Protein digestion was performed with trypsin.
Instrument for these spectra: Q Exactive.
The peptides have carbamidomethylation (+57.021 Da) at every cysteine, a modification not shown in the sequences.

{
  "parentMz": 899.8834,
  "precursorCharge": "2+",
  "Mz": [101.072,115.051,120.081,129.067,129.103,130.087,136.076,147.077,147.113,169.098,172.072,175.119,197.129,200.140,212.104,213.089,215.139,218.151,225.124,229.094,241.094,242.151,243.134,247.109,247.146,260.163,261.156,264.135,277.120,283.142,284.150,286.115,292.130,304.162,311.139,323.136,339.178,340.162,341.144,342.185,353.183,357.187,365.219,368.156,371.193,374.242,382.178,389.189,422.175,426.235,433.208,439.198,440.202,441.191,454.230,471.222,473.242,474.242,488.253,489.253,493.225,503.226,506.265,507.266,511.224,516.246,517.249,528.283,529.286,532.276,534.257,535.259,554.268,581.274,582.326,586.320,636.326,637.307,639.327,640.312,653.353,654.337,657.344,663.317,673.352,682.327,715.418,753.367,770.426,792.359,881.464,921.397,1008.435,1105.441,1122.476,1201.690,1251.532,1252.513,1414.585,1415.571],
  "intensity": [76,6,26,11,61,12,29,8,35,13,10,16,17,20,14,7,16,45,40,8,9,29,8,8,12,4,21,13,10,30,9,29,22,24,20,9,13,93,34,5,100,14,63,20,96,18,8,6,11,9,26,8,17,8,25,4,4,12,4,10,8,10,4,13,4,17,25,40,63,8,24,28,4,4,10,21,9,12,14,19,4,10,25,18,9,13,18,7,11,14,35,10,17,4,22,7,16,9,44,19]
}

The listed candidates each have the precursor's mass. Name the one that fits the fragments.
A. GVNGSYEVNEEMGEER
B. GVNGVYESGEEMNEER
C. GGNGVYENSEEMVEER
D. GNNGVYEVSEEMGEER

C.

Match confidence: 0.99
Fragment assignments:
1414.585  y11
286.115  b4
136.076  immonium Y
433.208  y3
304.162  y2
1122.476  y9
368.156  b5-NH3
663.317  y5
1008.435  y8
1251.532  y10
175.119  y1
792.359  y6
921.397  y7
532.276  y4
229.094  b3
115.051  b2
1105.441  y9-NH3